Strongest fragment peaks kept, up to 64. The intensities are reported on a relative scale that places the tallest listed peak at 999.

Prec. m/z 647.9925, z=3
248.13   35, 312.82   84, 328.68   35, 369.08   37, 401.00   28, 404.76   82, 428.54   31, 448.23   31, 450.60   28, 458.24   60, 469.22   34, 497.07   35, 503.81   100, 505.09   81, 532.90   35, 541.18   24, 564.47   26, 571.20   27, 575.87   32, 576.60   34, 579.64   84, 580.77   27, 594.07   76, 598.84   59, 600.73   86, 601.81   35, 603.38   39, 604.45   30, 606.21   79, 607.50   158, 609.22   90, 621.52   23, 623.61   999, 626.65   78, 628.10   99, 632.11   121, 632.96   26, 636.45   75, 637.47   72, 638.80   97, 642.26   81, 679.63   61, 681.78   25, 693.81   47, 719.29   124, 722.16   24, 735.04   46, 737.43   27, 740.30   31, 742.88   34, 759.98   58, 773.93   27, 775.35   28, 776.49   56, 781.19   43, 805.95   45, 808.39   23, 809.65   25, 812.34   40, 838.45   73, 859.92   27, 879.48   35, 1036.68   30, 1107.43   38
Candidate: (tmt)-QEHLAES(ph)PVALGPER
Conf.: 99%
Runners-up: none in contention
Molecular formula: C78[13C]4H134N22[15N]O29P; Precursor error: -0.2 ppm; Matched intensity: 14%; Bond coverage: 6 of 14; Species: Homo sapiens; Observed mass: 1940.956 Da; Order not fixed by the main ion series: Q1-H3, E6-S7, P8-A10, G12-R15
Peaks accounted for:
* 312.82 = b3^2+
* 404.76 = b5^2+
* 458.24 = y4
* 571.20 = y5
* 603.38 = y11^2+
* 693.81 = b11-98^2+
* 719.29 = b4-18 or y13-18^2+
* 737.43 = b4
* 742.88 = b11^2+
* 808.39 = b5
* 838.45 = y8

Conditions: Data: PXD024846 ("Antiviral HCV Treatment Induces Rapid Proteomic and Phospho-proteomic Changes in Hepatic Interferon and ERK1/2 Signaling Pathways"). Species of origin: Homo sapiens. Note that the instrument was Orbitrap Fusion. Expect fragment mass errors of up to 0.5 m/z.